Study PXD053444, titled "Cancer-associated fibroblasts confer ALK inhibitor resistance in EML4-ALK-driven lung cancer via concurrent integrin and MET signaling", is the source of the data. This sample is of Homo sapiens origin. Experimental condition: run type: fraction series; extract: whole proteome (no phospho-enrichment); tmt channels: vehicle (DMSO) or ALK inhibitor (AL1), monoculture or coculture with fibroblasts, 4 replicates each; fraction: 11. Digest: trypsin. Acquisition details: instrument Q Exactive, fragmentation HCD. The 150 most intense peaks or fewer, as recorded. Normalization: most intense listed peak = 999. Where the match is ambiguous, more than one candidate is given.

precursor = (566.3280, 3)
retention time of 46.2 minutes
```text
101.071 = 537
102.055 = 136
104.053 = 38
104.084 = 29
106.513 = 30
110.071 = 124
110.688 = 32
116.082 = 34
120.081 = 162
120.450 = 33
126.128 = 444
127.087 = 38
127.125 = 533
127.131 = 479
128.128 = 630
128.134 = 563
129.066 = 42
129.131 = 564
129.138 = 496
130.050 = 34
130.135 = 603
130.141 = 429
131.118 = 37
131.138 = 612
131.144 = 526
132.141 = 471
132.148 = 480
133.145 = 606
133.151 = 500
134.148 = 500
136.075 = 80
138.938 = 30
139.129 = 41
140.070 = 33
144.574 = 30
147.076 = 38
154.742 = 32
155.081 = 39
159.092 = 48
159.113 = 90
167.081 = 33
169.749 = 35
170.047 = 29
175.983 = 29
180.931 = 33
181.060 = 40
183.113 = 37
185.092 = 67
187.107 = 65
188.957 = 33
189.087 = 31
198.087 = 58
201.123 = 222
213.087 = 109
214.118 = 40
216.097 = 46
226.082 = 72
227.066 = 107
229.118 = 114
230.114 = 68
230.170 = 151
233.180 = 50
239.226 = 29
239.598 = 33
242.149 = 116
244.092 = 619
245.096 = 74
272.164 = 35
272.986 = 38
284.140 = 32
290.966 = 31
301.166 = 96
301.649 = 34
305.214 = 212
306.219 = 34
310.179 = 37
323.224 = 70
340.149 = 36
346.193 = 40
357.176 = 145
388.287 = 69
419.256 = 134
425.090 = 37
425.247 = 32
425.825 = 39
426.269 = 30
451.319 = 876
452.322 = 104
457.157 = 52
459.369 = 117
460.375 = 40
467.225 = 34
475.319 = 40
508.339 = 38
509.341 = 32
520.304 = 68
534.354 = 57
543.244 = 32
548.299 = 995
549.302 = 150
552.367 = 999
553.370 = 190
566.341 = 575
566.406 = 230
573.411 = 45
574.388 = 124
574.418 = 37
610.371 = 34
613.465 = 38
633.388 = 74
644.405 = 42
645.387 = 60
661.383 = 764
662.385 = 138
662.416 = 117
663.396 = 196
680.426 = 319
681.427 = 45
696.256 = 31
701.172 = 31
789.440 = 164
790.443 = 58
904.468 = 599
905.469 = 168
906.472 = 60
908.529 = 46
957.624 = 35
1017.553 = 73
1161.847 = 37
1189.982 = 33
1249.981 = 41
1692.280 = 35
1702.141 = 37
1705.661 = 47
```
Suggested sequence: (tmtpro)-NEIQDLQTK(tmtpro)
Conf.: secure, 99%
Molecular formula: C61[13C]14H127N15[15N]4O24; Matched intensity: 78%; Cleavages seen: 8 of 8; Species: Homo sapiens; Residues whose order the peaks leave open: none
Ion assignments:
451.319 → y1+
552.367 → y2+
680.426 → y3+
908.529 → y5+
419.256 → b1+
548.299 → b2+
661.383 → b3+
789.440 → b4+
904.468 → b5+
1017.553 → b6+
534.354 → y2-H2O+
662.416 → y3-H2O+
663.396 → y3-NH3+
520.304 → a2+
633.388 → a3+
201.123 → internal DL-CO
216.097 → internal QD-CO
229.118 → internal DL
230.114 → internal QT
242.149 → internal IQ
244.092 → internal QD
357.176 → internal IQD
101.071 → immonium Q
102.055 → immonium E
305.214 → tag ion
126.128 → reporter ion
127.125 → reporter ion
127.131 → reporter ion
128.128 → reporter ion
128.134 → reporter ion
129.131 → reporter ion
129.138 → reporter ion
130.135 → reporter ion
130.141 → reporter ion
131.138 → reporter ion
131.144 → reporter ion
132.141 → reporter ion
132.148 → reporter ion
133.145 → reporter ion
133.151 → reporter ion
134.148 → reporter ion
245.096 → internal QD iso1
306.219 → tag ion iso1
452.322 → y1+ iso1
549.302 → b2+ iso1
553.370 → y2+ iso1
662.385 → b3+ iso1
681.427 → y3+ iso1
790.443 → b4+ iso1
905.469 → b5+ iso1
906.472 → b5+ iso2